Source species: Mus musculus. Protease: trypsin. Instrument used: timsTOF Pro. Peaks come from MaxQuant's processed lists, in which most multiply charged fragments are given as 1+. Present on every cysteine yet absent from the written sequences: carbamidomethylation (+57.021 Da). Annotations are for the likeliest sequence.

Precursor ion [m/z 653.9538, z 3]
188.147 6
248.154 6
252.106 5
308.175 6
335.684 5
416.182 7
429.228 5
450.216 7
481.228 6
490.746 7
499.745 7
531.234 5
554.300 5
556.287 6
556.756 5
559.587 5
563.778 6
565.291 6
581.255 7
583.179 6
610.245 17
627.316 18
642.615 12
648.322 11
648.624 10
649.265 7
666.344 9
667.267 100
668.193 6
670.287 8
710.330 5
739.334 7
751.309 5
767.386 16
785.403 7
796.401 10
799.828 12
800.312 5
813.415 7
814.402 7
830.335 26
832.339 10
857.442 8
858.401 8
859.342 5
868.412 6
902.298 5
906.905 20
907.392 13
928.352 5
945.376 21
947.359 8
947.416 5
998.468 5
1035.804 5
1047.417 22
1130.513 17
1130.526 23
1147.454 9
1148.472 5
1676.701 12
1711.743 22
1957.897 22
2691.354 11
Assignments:
450.216  y4+
610.245  y5+
667.267  y6+
830.335  y7+
945.376  y8+
1147.454  y10+
799.828  y14++
1711.743  y15+
906.905  y16++
556.287  b5+
627.316  b6+
813.415  b7+
1130.526  b10+
907.392  b16++
649.265  y6-H2O+
928.352  y8-NH3+
556.756  b10-H2O++
Putative IDs:
  FTIGHAWTTDYGCSDTK (confidence 99%)
Mods: only the fixed ones; Formula: C86H122N22O29S; From protein: Prolyl endopeptidase (Prep, Q9QUR6); Organism: Mus musculus